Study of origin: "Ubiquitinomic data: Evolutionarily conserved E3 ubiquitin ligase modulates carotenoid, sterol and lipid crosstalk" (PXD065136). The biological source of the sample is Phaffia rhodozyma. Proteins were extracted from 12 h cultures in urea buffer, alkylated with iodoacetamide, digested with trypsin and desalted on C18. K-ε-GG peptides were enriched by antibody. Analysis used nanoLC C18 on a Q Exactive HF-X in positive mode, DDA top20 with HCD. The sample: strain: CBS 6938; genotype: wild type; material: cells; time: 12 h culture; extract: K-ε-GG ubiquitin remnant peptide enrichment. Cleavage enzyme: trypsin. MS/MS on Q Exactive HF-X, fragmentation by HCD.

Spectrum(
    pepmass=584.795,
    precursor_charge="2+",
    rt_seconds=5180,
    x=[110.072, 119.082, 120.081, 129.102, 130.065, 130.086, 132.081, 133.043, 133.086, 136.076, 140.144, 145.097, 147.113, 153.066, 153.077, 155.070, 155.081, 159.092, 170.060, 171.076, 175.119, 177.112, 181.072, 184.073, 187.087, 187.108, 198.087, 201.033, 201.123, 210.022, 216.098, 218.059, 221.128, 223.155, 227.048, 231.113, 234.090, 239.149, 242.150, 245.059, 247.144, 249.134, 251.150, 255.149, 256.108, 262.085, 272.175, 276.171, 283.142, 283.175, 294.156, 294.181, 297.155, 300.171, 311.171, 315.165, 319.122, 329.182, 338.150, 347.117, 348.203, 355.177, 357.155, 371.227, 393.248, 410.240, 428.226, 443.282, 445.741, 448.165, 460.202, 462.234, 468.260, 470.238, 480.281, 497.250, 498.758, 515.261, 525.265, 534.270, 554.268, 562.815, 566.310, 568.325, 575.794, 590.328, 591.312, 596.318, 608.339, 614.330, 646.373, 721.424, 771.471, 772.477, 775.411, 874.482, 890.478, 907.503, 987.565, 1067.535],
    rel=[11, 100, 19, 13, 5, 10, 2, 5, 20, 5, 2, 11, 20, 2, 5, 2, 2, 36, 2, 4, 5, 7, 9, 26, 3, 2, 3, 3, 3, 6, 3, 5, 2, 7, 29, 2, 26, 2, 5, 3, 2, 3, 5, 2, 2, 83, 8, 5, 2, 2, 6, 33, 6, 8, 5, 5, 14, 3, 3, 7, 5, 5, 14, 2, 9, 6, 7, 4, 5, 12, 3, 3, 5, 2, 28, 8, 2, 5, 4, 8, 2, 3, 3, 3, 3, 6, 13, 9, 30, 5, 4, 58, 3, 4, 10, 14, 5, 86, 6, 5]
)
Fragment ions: 147.11 (y1 +K), 294.18 (y2 +F), 393.25 (y3 +V), 480.28 (y4 +S), 608.34 (y5 +Q), 721.42 (y6 +L), 907.50 (y7 +W), 1067.54 (y8 +C(+57.02)), 534.27 (y8 2+), 262.09 (b2 +TC(+57.02)), 448.17 (b3 +W), 129.10 (y1-H2O), 130.09 (y1-NH3), 276.17 (y2-H2O), 590.33 (y5-H2O), 591.31 (y5-NH3), 890.48 (y7-NH3), 445.74 (y7-NH3 2+), 525.27 (y8-H2O 2+), 234.09 (a2), 575.79 (precursor-H2O 2+), 187.11 (internal SV), 198.09 (internal QS-H2O), 216.10 (internal QS), 242.15 (internal LQ), 247.14 (internal VF), 272.18 (internal WL-CO), 297.16 (internal QSV-H2O), 300.17 (internal WL), 311.17 (internal LQS-H2O), 315.17 (internal QSV), 319.12 (internal C(+57.02)W-CO), 329.18 (internal LQS), 347.12 (internal C(+57.02)W), 428.23 (internal WLQ), 460.20 (internal C(+57.02)WL), 462.23 (internal QSVF), 515.26 (internal WLQS), 120.08 (imm. F), 133.04 (imm. C(cam)), 159.09 (imm. W)
Peptide call: TC(+57.02)WLQSVFK
Match confidence: secure, 99%
Modified residues: carbamidomethylation on C2 | Molecular formula: C54H81N13O14S | Matched intensity: 59% | Bond coverage: 8 of 8 | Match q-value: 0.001 | Protein: Tryptophan--tRNA ligase, cytoplasmic (A0A0F7SF81) | Taxon: Phaffia rhodozyma | Observed mass: 1167.575 Da | Cleavage: one end was not made by the enzyme | Order not fixed by the main ion series: none